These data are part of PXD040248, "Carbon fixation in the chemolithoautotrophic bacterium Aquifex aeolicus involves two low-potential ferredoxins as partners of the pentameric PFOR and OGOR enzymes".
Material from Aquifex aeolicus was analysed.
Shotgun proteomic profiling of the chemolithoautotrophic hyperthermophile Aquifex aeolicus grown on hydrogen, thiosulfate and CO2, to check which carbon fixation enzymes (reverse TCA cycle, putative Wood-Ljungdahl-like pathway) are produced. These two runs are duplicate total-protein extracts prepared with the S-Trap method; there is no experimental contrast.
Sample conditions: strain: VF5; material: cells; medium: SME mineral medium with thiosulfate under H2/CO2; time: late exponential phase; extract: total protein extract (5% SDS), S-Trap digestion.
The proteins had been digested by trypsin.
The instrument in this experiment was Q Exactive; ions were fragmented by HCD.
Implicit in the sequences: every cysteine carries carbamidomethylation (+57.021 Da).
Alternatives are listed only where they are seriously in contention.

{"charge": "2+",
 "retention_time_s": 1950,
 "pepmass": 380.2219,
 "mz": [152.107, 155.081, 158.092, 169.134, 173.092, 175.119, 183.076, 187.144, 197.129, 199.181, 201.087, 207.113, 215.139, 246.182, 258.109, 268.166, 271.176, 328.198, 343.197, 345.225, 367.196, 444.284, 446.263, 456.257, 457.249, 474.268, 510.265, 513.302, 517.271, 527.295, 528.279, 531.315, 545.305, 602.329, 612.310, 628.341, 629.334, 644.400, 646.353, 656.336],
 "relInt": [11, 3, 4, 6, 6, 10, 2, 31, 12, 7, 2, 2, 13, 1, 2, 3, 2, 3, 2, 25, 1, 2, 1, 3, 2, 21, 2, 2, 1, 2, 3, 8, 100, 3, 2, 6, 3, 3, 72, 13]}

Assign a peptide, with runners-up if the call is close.
LTAEGLR (confidence 99%)

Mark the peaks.
internal TA-H2O at 155.08 | y(1)-NH3 at 158.09 | internal TA at 173.09 | y(1) at 175.12 | internal AE-H2O at 183.08 | a(2) at 187.14 | b(2)-H2O at 197.13 | internal AE at 201.09 | b(2) at 215.14 | internal AEG at 258.11 | b(3)-H2O at 268.17 | y(2)-NH3 at 271.18 | y(3)-NH3 at 328.20 | y(3) at 345.23 | y(4)-H2O at 456.26 | y(4) at 474.27 | y(5)-H2O at 527.30 | y(5)-NH3 at 528.28 | y(5) at 545.31 | y(6)-H2O at 628.34 | y(6) at 646.35